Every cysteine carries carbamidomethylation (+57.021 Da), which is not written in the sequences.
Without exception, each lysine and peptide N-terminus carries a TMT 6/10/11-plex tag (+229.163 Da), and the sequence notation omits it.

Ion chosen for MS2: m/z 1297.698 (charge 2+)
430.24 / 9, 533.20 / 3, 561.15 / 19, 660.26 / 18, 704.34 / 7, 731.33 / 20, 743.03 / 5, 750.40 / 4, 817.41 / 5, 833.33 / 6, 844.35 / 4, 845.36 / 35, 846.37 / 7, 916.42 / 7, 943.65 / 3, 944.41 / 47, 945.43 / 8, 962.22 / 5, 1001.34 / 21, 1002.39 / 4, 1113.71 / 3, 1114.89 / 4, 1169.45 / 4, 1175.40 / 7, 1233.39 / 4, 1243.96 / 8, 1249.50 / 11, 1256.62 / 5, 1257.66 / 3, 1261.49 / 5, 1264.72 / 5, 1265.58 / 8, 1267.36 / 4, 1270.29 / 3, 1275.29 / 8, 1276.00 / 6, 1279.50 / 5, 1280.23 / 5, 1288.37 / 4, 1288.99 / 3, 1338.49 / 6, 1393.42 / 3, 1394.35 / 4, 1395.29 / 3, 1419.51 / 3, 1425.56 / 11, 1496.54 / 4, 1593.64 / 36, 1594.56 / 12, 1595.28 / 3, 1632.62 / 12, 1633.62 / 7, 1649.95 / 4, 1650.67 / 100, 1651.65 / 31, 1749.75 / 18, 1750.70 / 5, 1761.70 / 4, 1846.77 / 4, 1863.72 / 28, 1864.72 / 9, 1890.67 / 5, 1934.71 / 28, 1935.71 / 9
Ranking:
* TVMVANVGPASYNVEETLTTLR - high, 99%
PTMs: only the fixed ones; Share of listed intensity explained: 80%; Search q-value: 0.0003; Taxon: Homo sapiens; Measured neutral mass: 2593.381 Da; Order not fixed by the main ion series: T1-V2, N13-V14, T17-R22
Matched peaks:
430.24 / 9 "b2", 533.20 / 3 "a3", 561.15 / 19 "b3", 660.26 / 18 "b4", 704.34 / 7 "y6", 731.33 / 20 "b5", 743.03 / 5 "unassigned", 750.40 / 4 "unassigned", 817.41 / 5 "a6", 833.33 / 6 "y7", 844.35 / 4 "unassigned", 845.36 / 35 "b6", 846.37 / 7 "b6 13C", 916.42 / 7 "a7", 943.65 / 3 "unassigned", 944.41 / 47 "b7", 945.43 / 8 "unassigned", 962.22 / 5 "y8", 1001.34 / 21 "b8", 1002.39 / 4 "b8 13C", 1113.71 / 3 "unassigned", 1114.89 / 4 "unassigned", 1169.45 / 4 "b10", 1175.40 / 7 "y10", 1233.39 / 4 "unassigned", 1243.96 / 8 "unassigned", 1249.50 / 11 "unassigned", 1256.62 / 5 "b11", 1257.66 / 3 "b11 13C", 1261.49 / 5 "unassigned", 1264.72 / 5 "unassigned", 1265.58 / 8 "unassigned", 1267.36 / 4 "unassigned", 1270.29 / 3 "unassigned", 1275.29 / 8 "unassigned", 1276.00 / 6 "unassigned", 1279.50 / 5 "unassigned", 1280.23 / 5 "unassigned", 1288.37 / 4 "unassigned", 1288.99 / 3 "unassigned", 1338.49 / 6 "y11", 1393.42 / 3 "unassigned", 1394.35 / 4 "unassigned", 1395.29 / 3 "unassigned", 1419.51 / 3 "b12", 1425.56 / 11 "y12", 1496.54 / 4 "y13", 1593.64 / 36 "y14", 1594.56 / 12 "y14 13C", 1595.28 / 3 "unassigned", 1632.62 / 12 "b14 or y15-H2O", 1633.62 / 7 "unassigned", 1649.95 / 4 "unassigned", 1650.67 / 100 "y15", 1651.65 / 31 "y15 13C", 1749.75 / 18 "y16", 1750.70 / 5 "y16 13C", 1761.70 / 4 "b15", 1846.77 / 4 "y17-NH3", 1863.72 / 28 "y17", 1864.72 / 9 "y17 13C", 1890.67 / 5 "b16", 1934.71 / 28 "y18", 1935.71 / 9 "y18 13C"

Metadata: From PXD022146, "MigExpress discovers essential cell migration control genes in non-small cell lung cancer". The sample analysed here came from Homo sapiens. Recorded for this sample: material: cultured cells (cell lysate); medium: RPMI with 10% FBS. Digestion of the proteins employed trypsin. Fragment spectra were generated by CID and measured on Orbitrap Fusion Lumos. Expect fragment mass errors of up to 0.5 m/z.